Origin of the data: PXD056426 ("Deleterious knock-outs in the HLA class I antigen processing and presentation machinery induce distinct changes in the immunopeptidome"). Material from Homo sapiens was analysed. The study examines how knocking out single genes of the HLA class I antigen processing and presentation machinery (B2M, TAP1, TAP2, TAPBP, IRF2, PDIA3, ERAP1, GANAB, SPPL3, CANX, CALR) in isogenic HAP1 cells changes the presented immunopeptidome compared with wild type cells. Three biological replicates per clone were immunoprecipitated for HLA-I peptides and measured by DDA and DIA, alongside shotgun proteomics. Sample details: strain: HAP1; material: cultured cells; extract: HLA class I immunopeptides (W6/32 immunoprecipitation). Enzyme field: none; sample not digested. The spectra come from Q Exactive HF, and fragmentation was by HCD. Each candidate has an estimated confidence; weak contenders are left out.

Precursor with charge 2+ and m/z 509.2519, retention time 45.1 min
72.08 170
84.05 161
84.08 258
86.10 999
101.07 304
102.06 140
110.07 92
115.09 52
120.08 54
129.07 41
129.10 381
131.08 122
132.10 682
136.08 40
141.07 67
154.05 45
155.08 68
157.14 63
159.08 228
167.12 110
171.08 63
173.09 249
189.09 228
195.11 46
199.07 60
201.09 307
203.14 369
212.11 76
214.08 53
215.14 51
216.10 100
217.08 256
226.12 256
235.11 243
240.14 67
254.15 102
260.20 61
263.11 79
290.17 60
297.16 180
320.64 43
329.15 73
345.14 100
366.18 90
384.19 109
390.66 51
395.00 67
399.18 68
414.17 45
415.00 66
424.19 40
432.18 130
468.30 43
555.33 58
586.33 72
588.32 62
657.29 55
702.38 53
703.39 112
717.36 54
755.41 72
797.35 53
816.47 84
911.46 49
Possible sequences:
1. SEQSPQASAL: very strong
Precursor mass error: +11.6 ppm; Matched intensity: 46%; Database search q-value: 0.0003; Protein: Fanconi anemia group D2 protein (FANCD2, Q9BXW9); Position in protein: 621-630; Species: Homo sapiens
Peak annotations: Imm-E-H2O 84.05; Imm-L/I 86.10; Imm-Q 101.07; Imm-E 102.06; y1 132.10; a2 189.09; b2-H2O 199.07; y2 203.14; b2 217.08; y3 290.17; int(PQA) 297.16; b3 345.14; int(SPQA) 384.19; b4-H2O 414.17; b4 432.18; y6 586.33; b6 657.29; b8-H2O 797.35